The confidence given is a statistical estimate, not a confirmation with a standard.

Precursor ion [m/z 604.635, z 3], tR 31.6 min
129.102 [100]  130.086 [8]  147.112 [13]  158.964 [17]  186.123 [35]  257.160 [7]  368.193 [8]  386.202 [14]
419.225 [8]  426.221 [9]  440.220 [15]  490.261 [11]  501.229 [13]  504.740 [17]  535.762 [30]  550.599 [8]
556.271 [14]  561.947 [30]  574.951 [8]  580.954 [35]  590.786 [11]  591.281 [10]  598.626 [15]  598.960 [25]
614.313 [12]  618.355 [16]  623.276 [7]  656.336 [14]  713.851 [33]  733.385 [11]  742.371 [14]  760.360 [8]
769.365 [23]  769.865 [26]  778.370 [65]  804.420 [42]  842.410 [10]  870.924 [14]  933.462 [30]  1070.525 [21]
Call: AGKEDIQHEADKANGTK (confident)
Mods: none; Chemical formula: C74H122N24O29; Matched intensity: 91%; Bond coverage: 14 of 16; Order taken from the database: N14-T16
Peak assignments:
129.102 [100](y1-18)  130.086 [8](y1-17)  147.112 [13](y1)  158.964 [17](none)  186.123 [35](int GK)  257.160 [7](b3)  368.193 [8](b4-18)  386.202 [14](b4)
419.225 [8](y4)  426.221 [9](none)  440.220 [15](b8(2+))  490.261 [11](y5)  501.229 [13](b5)  504.740 [17](b9(2+))  535.762 [30](y10(2+))  550.599 [8](none)
556.271 [14](none)  561.947 [30](y15(3+))  574.951 [8](none)  580.954 [35](y16(3+))  590.786 [11](y11-18(2+))  591.281 [10](y11-17(2+))  598.626 [15](p-18(3+))  598.960 [25](p-17(3+))
614.313 [12](b6)  618.355 [16](y6)  623.276 [7](none)  656.336 [14](y12(2+))  713.851 [33](y13(2+))  733.385 [11](y7)  742.371 [14](b7)  760.360 [8](none)
769.365 [23](y14-18(2+))  769.865 [26](y14-18(2+) iso1)  778.370 [65](y14(2+))  804.420 [42](y8)  842.410 [10](y15(2+))  870.924 [14](y16(2+))  933.462 [30](y9)  1070.525 [21](y10)

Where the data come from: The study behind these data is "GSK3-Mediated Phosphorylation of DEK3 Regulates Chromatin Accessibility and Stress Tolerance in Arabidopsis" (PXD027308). The sample originates from Arabidopsis thaliana. Recorded for this sample: material: seedling nuclei; time: 10 days old; genotype: DEK3 T313D-GFP (phospho-mimic); treatment: GFP immunoprecipitation; extract: anti-GFP pull-down of cross-linked nuclear extract. Proteolysis: trypsin. Mass spectrometer: Q Exactive. Fragmentation method: HCD.